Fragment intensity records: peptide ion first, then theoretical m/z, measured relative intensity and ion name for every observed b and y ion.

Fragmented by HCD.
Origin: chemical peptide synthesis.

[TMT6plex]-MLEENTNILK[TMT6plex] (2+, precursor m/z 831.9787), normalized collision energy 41
361.2107	100	b1+
376.2757	71	y1+
474.2948	48	b2+
489.3598	48	y2+
602.4438	14	y3+
603.3373	54	b3+
716.4868	12	y4+
732.3799	37	b4+
817.5345	9	y5+
846.4229	30	b5+
931.5774	6	y6+
947.4705	17	b6+
1060.6200	5	y7+
1061.5134	36	b7+
1174.5975	9	b8+
1189.6626	3	y8+
1287.6816	3	b9+
1302.7467	3	y9+

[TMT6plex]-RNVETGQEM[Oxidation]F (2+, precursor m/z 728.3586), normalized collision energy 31
166.0863	7	y1+
313.1216	22	y2+
386.2713	3	b1+
415.2401	4	b5++
442.1642	3	y3+
443.7508	5	b6++
500.3142	4	b2+
507.7801	27	b7++
572.3014	100	b8++
599.3827	6	b3+
645.8191	42	b9++
829.4730	6	b5+
886.4944	10	b6+
1014.5530	22	b7+
1143.5956	31	b8+

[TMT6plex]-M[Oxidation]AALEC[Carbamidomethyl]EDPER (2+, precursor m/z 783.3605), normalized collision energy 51
175.1190	93	y1+
304.1616	6	y2+
377.2056	4	b1+
401.2143	100	y3+
403.1609	1	y6++
448.2427	3	b2+
516.2413	2	y4+
519.2798	3	b3+
805.3145	1	y6+

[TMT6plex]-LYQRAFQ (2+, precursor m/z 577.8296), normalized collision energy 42
147.0764	74	y1+
294.1448	33	y2+
343.2543	100	b1+
395.7423	63	b4++
504.7950	12	b6++
506.3176	100	b2+
521.2831	26	y4+
634.3762	46	b3+
649.3416	16	y5+
812.4050	29	y6+

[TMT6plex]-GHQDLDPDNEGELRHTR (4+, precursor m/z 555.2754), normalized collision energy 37
175.1190	8	y1+
212.6289	5	b2++
276.1666	2	y2+
276.6582	14	b3++
287.1917	5	b1+
334.1717	79	b4++
341.7090	8	y5++
390.7137	4	b5++
413.2256	4	y3+
424.2506	28	b2+
434.7410	9	y7++
441.8849	11	y11+++
448.2272	23	b6++
499.2623	2	y8++
552.3091	4	b3+
556.2838	29	y9++
613.7972	12	y10++
662.3237	100	y11++
667.3361	9	b4+
704.3206	3	b11++
719.8371	9	y12++
776.3792	8	y13++
833.8926	5	y14++
895.4471	7	b6+

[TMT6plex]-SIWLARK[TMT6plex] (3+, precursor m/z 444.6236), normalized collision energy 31
266.6920	4	y2++
302.2106	8	y3++
317.2022	14	b1+
358.7527	4	y4++
376.2757	62	y1+
430.2863	69	b2+
451.7923	9	y5++
478.7976	22	b6++
508.3344	17	y6++
616.3656	100	b3+
716.4980	1	y4+
729.4497	36	b4+
800.4868	14	b5+
902.5773	3	y5+

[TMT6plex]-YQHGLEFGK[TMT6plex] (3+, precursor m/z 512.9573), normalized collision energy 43
329.6791	60	b3++
358.1899	55	b4++
376.2757	15	y1+
393.2336	33	b1+
414.7319	3	b5++
433.2972	49	y2+
479.2532	3	b6++
521.2921	100	b2+
580.3656	29	y3+
658.3510	6	b3+
709.4082	15	y4+
715.3725	8	b4+
822.4922	4	y5+
879.5137	4	y6+